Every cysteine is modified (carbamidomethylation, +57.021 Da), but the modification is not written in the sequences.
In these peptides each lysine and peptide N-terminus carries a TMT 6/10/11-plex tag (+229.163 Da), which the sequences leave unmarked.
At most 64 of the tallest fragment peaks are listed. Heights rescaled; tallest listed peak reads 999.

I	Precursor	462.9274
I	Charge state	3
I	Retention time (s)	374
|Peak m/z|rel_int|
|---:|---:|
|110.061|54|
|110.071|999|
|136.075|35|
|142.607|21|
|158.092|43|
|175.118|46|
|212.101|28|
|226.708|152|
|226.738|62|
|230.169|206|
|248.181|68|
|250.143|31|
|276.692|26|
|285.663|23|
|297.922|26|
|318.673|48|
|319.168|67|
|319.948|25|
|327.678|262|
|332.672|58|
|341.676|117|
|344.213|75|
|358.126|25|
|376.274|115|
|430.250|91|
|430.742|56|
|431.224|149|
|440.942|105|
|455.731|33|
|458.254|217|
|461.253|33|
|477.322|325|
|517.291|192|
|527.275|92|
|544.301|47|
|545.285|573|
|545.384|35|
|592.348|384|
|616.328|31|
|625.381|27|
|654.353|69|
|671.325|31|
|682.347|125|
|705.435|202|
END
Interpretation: NNSHLDTK - 0.99
Theoretical neutral mass: 1385.7669 Da
Share of listed intensity explained: 70%
Cleavages seen: 7 of 7
Interpreted peaks: imm(H) at 110.07, b3 at 545.29, y3 at 592.35, y2 at 477.32, b2 at 458.25, whole tag at 230.17, y4 at 705.44, a3 at 517.29, b4 at 682.35, b4++ at 341.68, y1 at 376.27, b3-H2O at 527.28, b1 at 344.21, a4 at 654.35, b4-H2O++ at 332.67, b6++ at 455.73

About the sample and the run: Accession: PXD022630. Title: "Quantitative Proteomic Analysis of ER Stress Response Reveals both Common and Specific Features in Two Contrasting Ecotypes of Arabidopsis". Organism of origin: Arabidopsis thaliana. Sample conditions: material: whole seedlings. Digestion: trypsin. Instrument: Q Exactive (fragmentation by HCD).